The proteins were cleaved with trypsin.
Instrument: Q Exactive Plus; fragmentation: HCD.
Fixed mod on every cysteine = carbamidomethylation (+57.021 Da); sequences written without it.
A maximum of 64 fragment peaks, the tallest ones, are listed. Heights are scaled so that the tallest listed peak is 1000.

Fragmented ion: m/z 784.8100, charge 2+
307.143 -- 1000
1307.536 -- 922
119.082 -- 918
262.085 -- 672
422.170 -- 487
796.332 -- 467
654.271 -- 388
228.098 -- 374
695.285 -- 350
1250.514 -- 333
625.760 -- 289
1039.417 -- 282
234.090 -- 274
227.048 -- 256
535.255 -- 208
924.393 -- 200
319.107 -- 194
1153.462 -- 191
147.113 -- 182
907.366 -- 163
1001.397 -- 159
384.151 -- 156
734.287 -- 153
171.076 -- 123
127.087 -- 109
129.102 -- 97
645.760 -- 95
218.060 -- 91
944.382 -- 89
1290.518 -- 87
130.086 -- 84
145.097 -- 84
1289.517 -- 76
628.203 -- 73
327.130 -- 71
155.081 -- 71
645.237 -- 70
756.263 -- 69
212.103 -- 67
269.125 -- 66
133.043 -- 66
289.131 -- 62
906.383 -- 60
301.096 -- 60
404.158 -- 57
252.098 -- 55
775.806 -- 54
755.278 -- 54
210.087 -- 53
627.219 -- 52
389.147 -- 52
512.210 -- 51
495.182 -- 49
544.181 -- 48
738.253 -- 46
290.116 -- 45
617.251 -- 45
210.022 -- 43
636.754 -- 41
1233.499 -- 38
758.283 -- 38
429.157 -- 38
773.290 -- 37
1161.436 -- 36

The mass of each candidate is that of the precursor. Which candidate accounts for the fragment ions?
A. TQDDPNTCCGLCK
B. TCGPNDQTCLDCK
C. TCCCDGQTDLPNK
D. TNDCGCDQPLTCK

B; TCGPNDQTCLDCK. b and y ions with a match: 3 for A, 17 for B, 5 for C and 4 for D.

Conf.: 0.99
Annotation: {"307.14": "y(2)", "1307.54": "y(11)", "262.09": "b(2)", "422.17": "y(3)", "796.33": "y(6)", "654.27": "y(11)++", "695.29": "y(5)", "1250.51": "y(10)", "625.76": "y(10)++", "1039.42": "y(8)", "234.09": "a(2)", "535.26": "y(4)", "924.39": "y(7)", "319.11": "b(3)", "1153.46": "y(9)", "147.11": "y(1)", "907.37": "y(7)-NH3", "384.15": "int(GPND)", "734.29": "y(12)++", "127.09": "int(GP-CO)", "129.10": "y(1)-H2O", "645.76": "y(11)-NH3++", "218.06": "int(CG)", "1290.52": "y(11)-NH3", "130.09": "y(1)-NH3", "1289.52": "y(11)-H2O", "628.20": "b(6)-NH3", "327.13": "int(PND)", "155.08": "int(GP)", "756.26": "b(7)-NH3", "212.10": "int(PN)", "269.13": "int(GPN)", "133.04": "Imm-C(cam)", "289.13": "y(2)-H2O", "906.38": "y(7)-H2O", "301.10": "b(3)-H2O", "404.16": "y(3)-H2O", "775.81": "prec-H2O++", "755.28": "b(7)-H2O", "627.22": "b(6)-H2O", "389.15": "int(CLD)", "290.12": "y(2)-NH3", "617.25": "y(10)-NH3++", "1233.50": "y(10)-NH3", "429.16": "int(CGPN)", "773.29": "b(7)"}